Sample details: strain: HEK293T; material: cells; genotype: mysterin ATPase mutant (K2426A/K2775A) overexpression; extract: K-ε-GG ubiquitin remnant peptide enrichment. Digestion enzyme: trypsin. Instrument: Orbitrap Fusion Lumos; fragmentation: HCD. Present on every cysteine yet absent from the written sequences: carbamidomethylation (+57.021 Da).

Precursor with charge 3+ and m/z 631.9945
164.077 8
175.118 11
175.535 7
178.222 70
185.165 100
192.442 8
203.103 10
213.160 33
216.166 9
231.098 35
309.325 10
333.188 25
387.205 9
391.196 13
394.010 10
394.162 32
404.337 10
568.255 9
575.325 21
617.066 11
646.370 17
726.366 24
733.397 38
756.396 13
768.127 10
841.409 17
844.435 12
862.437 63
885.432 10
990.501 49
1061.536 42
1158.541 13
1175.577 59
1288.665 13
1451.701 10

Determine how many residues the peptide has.
It contains 16 residues.

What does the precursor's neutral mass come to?
Take the m/z, subtract 1.00728, multiply what remains by 3, and you get 1892.962 Da.

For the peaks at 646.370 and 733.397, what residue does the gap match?
The match is serine (S): gap 87.027, residue mass 87.032.

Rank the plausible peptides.
VITEYLNAQESAK(gg)SAR 0.99

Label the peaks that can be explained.
mz,ion
175.118,y1
185.165,a2
203.103,int TE-CO
213.160,b2
231.098,int TE
333.188,y3
391.196,int YLN
394.162,int TEY
575.325,y4
646.370,y5
726.366,y12++
733.397,y6
841.409,y14++
844.435,y7-H2O
862.437,y7
990.501,y8
1061.536,y9
1158.541,y10-NH3
1175.577,y10
1288.665,y11

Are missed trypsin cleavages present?
No missed cleavages.

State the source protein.
Staphylococcal nuclease domain-containing protein 1 (SND1, Q7KZF4), residues 874 to 889.

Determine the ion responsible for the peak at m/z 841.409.
The peak at m/z 841.409 is y14++: the last 14 residues (TEYLNAQESAKSAR), charge 2+.